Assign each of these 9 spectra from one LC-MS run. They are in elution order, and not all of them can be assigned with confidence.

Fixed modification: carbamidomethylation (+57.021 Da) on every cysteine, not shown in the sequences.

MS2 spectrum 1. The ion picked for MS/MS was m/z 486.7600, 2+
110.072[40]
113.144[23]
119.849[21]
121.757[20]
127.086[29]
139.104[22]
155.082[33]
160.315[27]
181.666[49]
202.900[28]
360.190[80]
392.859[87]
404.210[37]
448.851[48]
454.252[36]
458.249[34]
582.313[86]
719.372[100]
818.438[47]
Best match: GPVHQHAAR
Match probability: 95%
Not ruled out: none
Molecular formula: C41H65N17O11
Monoisotopic mass: 971.5049 Da
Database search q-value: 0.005
From protein: Alanine aminotransferase (aspC, P9WQ91)
Position in protein: 43-51
Protein's organism: Mycobacterium tuberculosis
Observed mass: 971.505 Da
Fragment matches: 454.252 [y4], 582.313 [y5], 719.372 [y6], 360.190 [y6++], 818.438 [y7], 458.249 [y8++], 155.082 [b2], 127.086 [a2], 110.072 [H immonium]

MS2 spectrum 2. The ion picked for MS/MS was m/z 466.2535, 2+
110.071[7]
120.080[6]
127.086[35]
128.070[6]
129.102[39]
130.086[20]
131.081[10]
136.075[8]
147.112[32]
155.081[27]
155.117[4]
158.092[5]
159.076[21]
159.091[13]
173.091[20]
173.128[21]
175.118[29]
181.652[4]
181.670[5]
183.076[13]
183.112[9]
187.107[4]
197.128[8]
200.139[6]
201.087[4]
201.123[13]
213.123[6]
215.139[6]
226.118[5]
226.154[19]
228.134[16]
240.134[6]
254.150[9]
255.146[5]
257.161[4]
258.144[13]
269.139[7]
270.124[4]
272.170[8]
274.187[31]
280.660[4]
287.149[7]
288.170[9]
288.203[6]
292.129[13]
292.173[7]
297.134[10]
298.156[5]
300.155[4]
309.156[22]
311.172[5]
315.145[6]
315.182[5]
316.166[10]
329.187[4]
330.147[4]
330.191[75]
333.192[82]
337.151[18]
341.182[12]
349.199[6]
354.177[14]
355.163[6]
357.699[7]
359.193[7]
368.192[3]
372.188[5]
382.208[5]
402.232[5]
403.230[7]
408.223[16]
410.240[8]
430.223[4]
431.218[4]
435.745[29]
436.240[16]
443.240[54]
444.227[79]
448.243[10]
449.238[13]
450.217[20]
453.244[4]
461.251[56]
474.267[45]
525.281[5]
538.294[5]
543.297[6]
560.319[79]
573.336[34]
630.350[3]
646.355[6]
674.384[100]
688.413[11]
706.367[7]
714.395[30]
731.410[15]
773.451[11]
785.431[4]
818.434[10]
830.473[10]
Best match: [Gln->pyro-Glu]-QAKFAEVR
Match probability: 80%
Not ruled out: anything else (confidence 20%)
Observed mass: 930.492 Da
Fragment matches: 175.118 [y1], 274.187 [y2], 403.230 [y3], 474.267 [y4], 183.076 [b2], 311.172 [b3], 158.092 [y1-NH3], 257.161 [y2-NH3], 155.081 [a2], 120.080 [F immonium]

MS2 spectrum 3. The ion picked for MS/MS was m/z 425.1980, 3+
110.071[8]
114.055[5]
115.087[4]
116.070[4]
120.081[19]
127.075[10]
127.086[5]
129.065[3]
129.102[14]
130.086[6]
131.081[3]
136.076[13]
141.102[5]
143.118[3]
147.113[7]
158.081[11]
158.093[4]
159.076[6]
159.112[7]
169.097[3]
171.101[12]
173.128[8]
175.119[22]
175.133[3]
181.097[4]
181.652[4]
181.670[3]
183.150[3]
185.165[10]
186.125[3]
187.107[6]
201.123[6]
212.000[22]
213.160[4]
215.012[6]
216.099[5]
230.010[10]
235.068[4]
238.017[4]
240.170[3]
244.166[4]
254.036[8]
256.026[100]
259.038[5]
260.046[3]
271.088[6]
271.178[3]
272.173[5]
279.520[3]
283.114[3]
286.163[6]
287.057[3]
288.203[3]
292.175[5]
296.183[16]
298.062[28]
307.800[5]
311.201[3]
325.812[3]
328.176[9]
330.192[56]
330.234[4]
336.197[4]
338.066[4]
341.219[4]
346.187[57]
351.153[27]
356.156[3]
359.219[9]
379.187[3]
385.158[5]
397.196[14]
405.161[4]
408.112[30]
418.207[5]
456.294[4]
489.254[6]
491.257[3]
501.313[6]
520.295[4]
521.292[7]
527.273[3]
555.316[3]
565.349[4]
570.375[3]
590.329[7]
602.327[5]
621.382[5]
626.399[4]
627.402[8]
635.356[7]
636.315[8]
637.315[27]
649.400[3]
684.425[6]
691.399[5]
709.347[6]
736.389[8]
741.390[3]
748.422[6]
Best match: not identified
Observed mass: 1272.572 Da

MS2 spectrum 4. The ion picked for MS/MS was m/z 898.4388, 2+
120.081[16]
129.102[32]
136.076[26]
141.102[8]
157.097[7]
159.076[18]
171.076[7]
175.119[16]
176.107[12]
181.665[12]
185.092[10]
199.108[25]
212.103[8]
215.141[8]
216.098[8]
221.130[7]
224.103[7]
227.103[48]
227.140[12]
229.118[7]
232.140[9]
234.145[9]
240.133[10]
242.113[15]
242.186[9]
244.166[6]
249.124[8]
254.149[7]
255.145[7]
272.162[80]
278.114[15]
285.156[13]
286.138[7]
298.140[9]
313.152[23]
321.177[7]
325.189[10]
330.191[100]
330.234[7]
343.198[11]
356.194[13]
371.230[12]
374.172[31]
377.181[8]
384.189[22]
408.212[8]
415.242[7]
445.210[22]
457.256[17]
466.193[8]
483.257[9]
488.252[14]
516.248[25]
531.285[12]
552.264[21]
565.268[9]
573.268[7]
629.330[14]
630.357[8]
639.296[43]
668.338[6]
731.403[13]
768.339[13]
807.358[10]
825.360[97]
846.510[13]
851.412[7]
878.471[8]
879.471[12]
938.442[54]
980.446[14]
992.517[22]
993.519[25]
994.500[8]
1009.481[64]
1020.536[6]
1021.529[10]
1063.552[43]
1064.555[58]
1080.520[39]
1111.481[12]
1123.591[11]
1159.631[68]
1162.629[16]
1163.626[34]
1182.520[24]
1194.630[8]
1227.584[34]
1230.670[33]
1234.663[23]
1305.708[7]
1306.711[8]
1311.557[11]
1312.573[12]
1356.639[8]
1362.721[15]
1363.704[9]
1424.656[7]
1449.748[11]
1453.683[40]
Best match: unknown
Observed mass: 1794.863 Da
Some peaks fit a peptide that may have been co-isolated: FTPSGAAVANFTVASTPR/2 at m/z 897.46, with 175.119 [y1], 249.124 [b2], 531.285 [y5], 630.357 [y6], 731.403 [y7], 878.471 [y8], 992.517 [y9], 1063.552 [y10], 1162.629 [y11]

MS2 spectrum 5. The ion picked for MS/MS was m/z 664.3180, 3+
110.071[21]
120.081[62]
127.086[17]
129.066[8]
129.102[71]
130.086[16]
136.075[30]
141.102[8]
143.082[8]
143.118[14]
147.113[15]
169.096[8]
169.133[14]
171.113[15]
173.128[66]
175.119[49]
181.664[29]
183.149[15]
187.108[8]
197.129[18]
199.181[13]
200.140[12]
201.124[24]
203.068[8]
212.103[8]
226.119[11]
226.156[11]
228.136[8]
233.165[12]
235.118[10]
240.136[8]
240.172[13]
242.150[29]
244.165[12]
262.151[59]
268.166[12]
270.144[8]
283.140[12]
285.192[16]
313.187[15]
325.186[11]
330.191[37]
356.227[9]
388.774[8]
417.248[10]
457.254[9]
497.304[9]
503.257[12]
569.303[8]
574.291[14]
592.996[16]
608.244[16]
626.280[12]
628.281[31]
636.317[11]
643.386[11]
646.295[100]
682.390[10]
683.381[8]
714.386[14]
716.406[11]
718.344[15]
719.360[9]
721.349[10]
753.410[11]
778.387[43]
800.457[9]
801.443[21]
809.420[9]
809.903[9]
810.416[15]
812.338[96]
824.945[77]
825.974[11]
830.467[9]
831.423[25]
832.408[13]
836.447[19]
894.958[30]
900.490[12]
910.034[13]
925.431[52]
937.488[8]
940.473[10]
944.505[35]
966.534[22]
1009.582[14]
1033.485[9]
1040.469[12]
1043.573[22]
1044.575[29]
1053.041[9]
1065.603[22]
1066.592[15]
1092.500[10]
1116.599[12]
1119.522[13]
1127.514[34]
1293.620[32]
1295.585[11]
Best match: no peptide assigned
Observed mass: 1989.932 Da

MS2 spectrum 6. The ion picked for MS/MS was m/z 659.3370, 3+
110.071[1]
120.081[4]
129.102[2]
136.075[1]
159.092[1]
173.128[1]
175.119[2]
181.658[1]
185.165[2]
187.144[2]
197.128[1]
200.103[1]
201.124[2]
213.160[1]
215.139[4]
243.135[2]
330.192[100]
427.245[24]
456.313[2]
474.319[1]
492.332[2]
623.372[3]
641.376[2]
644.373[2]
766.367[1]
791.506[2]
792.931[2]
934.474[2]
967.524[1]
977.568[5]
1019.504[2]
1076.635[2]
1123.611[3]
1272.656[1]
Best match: unknown
Observed mass: 1974.989 Da

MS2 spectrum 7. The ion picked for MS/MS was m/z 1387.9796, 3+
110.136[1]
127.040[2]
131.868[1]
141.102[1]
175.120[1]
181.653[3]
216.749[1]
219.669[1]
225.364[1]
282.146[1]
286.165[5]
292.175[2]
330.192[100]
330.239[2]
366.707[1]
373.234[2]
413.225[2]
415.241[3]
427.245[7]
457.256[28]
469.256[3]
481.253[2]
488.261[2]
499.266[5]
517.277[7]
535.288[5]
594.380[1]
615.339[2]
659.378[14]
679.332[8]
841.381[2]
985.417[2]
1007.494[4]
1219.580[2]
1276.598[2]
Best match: no confident match
Observed mass: 4160.917 Da

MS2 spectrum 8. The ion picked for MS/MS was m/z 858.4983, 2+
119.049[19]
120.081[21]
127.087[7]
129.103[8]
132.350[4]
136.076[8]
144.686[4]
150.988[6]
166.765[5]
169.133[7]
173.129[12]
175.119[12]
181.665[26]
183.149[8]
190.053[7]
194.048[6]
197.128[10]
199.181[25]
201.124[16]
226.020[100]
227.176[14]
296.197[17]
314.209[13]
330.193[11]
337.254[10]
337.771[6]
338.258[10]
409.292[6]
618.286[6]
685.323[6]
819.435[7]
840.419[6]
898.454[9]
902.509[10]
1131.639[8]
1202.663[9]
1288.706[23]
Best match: no confident match
Observed mass: 1714.982 Da

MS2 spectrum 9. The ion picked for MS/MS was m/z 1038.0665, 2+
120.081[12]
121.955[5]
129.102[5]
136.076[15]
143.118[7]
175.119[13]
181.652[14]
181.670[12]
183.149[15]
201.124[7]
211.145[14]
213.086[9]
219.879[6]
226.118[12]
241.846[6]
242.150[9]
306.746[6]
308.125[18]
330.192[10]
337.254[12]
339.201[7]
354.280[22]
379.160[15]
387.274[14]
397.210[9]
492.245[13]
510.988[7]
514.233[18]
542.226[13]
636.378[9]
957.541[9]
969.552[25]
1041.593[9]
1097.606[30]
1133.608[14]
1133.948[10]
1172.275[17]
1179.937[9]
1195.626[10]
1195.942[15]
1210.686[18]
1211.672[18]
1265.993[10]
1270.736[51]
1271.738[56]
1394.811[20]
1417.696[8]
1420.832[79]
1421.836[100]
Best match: AYSGYIPILGAPWLADLVR
Match probability: 90%
Not ruled out: none
Molecular formula: C100H151N23O25
Monoisotopic mass: 2074.1251 Da
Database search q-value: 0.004
From protein: Probable multifunctional mycocerosic acid synthase membrane-associated Mas (mas, I6Y231)
Position in protein: 1976-1994
Protein's organism: Mycobacterium tuberculosis
Observed mass: 2074.118 Da
Fragment matches: 175.119 [y1], 387.274 [y3], 969.552 [y8], 1097.606 [y10], 1210.686 [y11], 1420.832 [y13], 379.160 [b4], 542.226 [b5], 226.118 [internal GAP], 242.150 [internal LGA], 308.125 [internal YSG], 339.201 [internal LGAP], 136.076 [Y immonium], 1421.836 [y13 13C]

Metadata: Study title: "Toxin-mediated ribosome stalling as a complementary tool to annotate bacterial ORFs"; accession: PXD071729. The sample analysed here came from Mycobacterium tuberculosis H37Rv. Digestion was done with trypsin. Instrument used: Orbitrap Eclipse.